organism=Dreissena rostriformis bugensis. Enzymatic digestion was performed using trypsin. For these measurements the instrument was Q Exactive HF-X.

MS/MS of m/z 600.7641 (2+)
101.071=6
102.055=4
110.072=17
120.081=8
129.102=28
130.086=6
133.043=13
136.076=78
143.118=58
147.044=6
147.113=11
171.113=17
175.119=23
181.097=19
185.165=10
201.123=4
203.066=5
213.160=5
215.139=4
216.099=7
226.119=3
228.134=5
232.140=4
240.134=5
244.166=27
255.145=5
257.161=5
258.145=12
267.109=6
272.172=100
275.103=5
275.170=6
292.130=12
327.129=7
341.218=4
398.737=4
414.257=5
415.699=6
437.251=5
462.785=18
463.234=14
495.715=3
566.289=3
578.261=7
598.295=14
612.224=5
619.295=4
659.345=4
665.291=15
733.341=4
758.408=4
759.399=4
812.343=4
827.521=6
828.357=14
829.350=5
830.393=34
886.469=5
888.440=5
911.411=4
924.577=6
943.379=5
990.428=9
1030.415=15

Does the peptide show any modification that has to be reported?
No reportable modification.

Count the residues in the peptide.
It has 11 residues.

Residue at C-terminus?
Lysine, symbol K.

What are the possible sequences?
GISDYSDGMQK, 99%

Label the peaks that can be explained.
101.071 Imm-Q, 129.102 y1-H2O, 130.086 y1-NH3, 136.076 Imm-Y, 143.118 a2, 147.113 y1, 171.113 b2, 240.134 b3-H2O, 257.161 y2-H2O, 258.145 b3, 275.170 y2, 463.234 y4, 578.261 y5, 665.291 y6, 828.357 y7, 943.379 y8, 1030.415 y9

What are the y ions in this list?
y1, y2, y4, y5, y6, y7, y8 and y9.

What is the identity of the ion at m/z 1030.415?
The signal at m/z 1030.415 corresponds to y9, namely the last 9 residues (SDYSDGMQK), charge 1+.

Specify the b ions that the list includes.
b2 and b3.

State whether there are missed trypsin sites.
The peptide contains none.